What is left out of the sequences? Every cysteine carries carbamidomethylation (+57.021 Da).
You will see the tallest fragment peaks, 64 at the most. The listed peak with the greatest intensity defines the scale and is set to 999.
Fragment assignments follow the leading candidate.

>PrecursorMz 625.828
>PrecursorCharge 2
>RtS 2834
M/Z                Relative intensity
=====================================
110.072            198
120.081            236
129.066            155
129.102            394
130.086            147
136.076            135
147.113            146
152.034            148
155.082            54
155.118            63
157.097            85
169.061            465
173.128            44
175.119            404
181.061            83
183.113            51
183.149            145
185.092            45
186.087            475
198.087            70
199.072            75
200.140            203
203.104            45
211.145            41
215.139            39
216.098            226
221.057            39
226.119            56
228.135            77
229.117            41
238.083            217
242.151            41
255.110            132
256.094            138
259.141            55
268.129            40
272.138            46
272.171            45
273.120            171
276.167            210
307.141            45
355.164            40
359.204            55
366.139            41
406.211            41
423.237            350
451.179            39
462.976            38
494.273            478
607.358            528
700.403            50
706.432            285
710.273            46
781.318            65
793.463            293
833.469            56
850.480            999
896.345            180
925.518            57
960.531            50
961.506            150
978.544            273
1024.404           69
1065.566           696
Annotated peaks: 175.119 y1 | 276.167 y2 | 423.237 y3 | 494.273 y4 | 607.358 y5 | 706.432 y6 | 793.463 y7 | 850.480 y8 | 978.544 y9 | 1065.566 y10 | 186.087 b2 | 273.120 b3 | 259.141 y2-NH3 | 406.211 y3-NH3 | 960.531 y9-H2O | 961.506 y9-NH3 | 169.061 b2-NH3 | 255.110 b3-H2O | 256.094 b3-NH3 | 198.087 int QS-H2O | 216.098 int QS | 120.081 immonium F
Proposed sequence: GQSQGSVLAFTR
Est. probability: 99%
PTMs: none
Molecular formula: C53H87N17O18
Calculated mass: 1249.6415 Da
Explained intensity: 65%
Observed mass: 1249.641 Da

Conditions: This sample is of Homo sapiens origin. Fragmentation mode: HCD.